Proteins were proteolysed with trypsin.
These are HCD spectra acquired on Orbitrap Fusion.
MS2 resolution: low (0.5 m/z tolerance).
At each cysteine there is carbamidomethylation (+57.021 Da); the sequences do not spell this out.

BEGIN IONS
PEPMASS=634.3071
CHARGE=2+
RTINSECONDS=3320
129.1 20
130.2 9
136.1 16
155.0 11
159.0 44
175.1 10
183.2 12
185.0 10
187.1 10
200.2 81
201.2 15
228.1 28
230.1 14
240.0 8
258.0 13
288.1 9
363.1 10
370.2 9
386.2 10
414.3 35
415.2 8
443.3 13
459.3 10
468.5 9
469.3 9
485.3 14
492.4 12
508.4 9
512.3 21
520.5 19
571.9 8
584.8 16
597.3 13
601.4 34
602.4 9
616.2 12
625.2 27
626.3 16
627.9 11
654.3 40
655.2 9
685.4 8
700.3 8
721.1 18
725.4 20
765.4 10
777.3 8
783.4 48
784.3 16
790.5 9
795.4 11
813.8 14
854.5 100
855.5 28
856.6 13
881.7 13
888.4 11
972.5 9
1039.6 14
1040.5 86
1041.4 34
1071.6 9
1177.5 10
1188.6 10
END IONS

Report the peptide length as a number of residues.
The peptide is 11 residues long.

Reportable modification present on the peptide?
Negative.

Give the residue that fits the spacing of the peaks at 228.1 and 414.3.
Difference 186.2, in line with tryptophan (W) (residue mass 186.1).

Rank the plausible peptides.
NLWAEGTSSFR
Probability: 0.99
Other possibilities: n/a

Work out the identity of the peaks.
159.0 = Imm-W, 175.1 = y1, 200.2 = a2, 228.1 = b2, 386.2 = a3, 414.3 = b3, 415.2 = b3 13C, 485.3 = b4, 597.3 = y5, 625.2 = precursor-H2O²⁺, 654.3 = y6, 655.2 = y6 13C, 783.4 = y7, 784.3 = y7 13C, 854.5 = y8, 855.5 = y8 13C, 1040.5 = y9, 1041.4 = y9 13C

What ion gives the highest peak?
m/z 854.5 is due to y8, that is, the last 8 residues (AEGTSSFR), charge 1+.

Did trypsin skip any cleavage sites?
No, none.

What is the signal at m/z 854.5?
m/z 854.5 represents y8, namely the last 8 residues (AEGTSSFR), charge 1+.

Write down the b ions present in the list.
b2, b3 and b4.